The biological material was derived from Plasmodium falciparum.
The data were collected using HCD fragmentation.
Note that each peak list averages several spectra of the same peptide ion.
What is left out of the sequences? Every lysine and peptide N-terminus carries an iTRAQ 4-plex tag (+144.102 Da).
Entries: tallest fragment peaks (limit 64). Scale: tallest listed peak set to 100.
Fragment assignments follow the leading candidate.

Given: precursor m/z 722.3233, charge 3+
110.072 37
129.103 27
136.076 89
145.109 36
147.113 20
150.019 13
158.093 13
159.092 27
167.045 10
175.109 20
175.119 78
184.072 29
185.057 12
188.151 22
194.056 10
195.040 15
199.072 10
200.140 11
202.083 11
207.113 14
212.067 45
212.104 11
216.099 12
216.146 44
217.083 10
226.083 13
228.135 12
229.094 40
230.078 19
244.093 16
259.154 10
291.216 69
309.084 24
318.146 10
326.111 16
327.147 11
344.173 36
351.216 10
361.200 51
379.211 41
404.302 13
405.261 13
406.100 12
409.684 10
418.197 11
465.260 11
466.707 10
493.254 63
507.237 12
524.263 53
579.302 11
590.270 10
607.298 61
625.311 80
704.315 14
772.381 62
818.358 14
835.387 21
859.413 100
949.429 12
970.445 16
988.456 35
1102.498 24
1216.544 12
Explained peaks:
imm Y: 136.076
cleaved tag: 145.109
y1-NH3: 158.093
imm W: 159.092
y1: 175.119
a1: 188.151
internal-ES-H2O: 199.072
internal-NE-CO: 216.099
b1: 216.146
internal-ES: 217.083
internal-NE-H2O: 226.083
internal-NN: 229.094
internal-NE: 244.093
y2-NH3: 344.173
a2: 351.216
y2: 361.200
b2: 379.211
a3: 465.260
b3: 493.254
y3-NH3: 507.237
y3: 524.263
a4: 579.302
b4-NH3: 590.270
b4: 607.298
y4: 625.311
b5-NH3: 704.315
y5: 772.381
b6-NH3: 818.358
b6: 835.387
y6: 859.413
b7: 949.429
y7-H2O: 970.445
y7: 988.456
y8: 1102.498
y9: 1216.544
First choice: AYNNNNNNNESFTYWR (very strong)
Modifications: only the fixed ones; Formula: C91[13C]3H129N28[15N]O31; Residues the ladder does not order: none